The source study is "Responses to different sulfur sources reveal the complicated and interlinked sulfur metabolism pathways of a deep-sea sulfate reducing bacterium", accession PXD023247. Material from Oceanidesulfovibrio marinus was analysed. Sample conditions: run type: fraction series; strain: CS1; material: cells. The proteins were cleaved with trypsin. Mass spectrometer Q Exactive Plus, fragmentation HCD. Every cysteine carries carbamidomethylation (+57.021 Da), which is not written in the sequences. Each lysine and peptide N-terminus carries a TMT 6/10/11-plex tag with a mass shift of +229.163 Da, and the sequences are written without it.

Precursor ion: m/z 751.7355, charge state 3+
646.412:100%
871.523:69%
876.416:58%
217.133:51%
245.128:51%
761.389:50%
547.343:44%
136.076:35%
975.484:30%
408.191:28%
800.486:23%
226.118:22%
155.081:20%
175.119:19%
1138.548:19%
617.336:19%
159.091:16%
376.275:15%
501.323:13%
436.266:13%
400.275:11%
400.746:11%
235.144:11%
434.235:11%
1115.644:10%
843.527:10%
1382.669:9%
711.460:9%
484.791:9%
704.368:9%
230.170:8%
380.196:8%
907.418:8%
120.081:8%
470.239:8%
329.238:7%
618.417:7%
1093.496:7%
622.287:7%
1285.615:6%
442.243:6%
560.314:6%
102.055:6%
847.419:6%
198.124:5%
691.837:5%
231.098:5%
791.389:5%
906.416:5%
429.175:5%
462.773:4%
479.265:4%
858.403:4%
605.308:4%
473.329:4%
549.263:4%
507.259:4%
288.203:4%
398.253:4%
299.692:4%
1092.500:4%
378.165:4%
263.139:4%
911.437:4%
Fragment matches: 646.412 -> b4 | 871.523 -> b7 | 876.416 -> y9 | 217.133 -> int(PF-CO) | 245.128 -> int(PF) | 761.389 -> y8 | 547.343 -> b3 | 136.076 -> immonium Y | 975.484 -> y10 | 408.191 -> int(PFY) | 800.486 -> b6 | 226.118 -> int(PGA) | 155.081 -> int(PG) | 175.119 -> y1 | 1138.548 -> y11 | 617.336 -> y6 | 400.275 -> b2 | 235.144 -> int(YV-CO) | 1115.644 -> b9 | 843.527 -> a7 | 1382.669 -> y13 | 704.368 -> y7 | 230.170 -> intact tag | 120.081 -> immonium F | 470.239 -> int(PGAPF) | 329.238 -> b1 | 618.417 -> a4 | 622.287 -> int(PFYVD) | 1285.615 -> y12 | 560.314 -> y5 | 691.837 -> y13^2 | 858.403 -> y9-H2O | 507.259 -> int(PFYV) | 288.203 -> y2 | 378.165 -> int(YVD) | 263.139 -> int(YV)
Potential peptides:
* VAFVPGAPFYVDGSGGNTLR	99%
Modifications: only the fixed ones | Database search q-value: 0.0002 | Neutral mass: 2252.185 Da